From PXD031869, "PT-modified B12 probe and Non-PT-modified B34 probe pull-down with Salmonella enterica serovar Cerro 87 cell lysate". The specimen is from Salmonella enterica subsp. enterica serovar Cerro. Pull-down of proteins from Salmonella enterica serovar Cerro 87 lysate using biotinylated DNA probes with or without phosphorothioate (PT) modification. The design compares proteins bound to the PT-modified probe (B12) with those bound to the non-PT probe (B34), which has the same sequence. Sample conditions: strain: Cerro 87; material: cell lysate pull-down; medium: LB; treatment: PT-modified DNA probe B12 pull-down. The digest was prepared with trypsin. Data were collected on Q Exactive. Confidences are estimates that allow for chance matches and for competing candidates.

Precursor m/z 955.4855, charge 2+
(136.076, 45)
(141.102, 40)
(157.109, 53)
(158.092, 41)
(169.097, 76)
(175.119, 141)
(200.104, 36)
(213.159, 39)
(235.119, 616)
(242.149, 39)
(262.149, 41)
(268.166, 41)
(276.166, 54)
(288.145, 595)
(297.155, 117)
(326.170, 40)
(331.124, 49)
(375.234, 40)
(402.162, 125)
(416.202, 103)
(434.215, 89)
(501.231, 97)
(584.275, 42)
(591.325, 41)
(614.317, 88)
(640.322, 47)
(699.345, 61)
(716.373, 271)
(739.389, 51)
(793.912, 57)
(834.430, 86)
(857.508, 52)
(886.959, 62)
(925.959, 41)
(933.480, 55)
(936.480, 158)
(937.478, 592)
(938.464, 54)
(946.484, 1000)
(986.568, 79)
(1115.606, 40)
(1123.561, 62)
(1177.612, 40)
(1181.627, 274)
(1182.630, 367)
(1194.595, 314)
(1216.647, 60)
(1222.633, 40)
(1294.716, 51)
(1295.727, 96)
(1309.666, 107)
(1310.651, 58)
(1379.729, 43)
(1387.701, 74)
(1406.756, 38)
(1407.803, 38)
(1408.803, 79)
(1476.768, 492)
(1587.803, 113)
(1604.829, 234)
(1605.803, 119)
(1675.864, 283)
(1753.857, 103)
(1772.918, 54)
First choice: RPVTFDYLMVSPQNSR
Est. probability: 90%
Modifications: none
Mass error: +2.5 ppm
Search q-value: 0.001
Precursor neutral mass: 1908.956 Da
Peptide ends: one end was not made by the enzyme
Peak annotations: 136.076 [imm(Y)] | 157.109 [y1-H2O+] | 158.092 [y1-NH3+] | 175.119 [y1+] | 262.149 [y2+] | 584.275 [y5-NH3+] | 699.345 [b6-NH3+] | 716.373 [b6+] | 946.484 [parent-H2O++] | 1123.561 [b9+] | 1194.595 [y10+] | 1222.633 [b10+] | 1309.666 [b11+] | 1753.857 [y15+]